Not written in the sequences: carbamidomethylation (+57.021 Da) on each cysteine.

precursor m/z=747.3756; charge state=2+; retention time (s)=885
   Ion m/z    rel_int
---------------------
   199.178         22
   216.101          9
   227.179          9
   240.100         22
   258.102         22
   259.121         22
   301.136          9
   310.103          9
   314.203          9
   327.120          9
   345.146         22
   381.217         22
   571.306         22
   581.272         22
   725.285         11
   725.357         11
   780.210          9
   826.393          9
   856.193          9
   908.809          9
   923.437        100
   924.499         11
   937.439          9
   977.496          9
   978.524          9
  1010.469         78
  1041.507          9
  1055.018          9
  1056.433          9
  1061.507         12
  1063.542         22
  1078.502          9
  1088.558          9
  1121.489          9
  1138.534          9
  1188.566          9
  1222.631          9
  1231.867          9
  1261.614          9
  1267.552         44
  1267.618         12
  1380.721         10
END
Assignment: LLEQSPSGTAEFSK
How sure: 90%
Mods: none
Chemical formula: C65H104N16O24
Precursor error: -2.9 ppm
Backbone bonds with an ion: 6 of 13
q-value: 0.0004
Observed mass: 1492.737 Da
Residues whose order the peaks leave open: S7-E11, F12-K14
Peak identities: 199.18 a2; 227.18 b2; 381.22 y3; 571.31 b5; 826.39 y8; 923.44 y9; 1010.47 y10; 1121.49 y11-NH3; 1138.53 y11

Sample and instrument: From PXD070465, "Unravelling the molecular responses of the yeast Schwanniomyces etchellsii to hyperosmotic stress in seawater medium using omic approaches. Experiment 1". Conditions of this sample: organism: Schwanniomyces etchellsii; strain: CECT 11406; material: yeast cells. The proteins underwent trypsin digestion. Instrument | TripleTOF 6600+.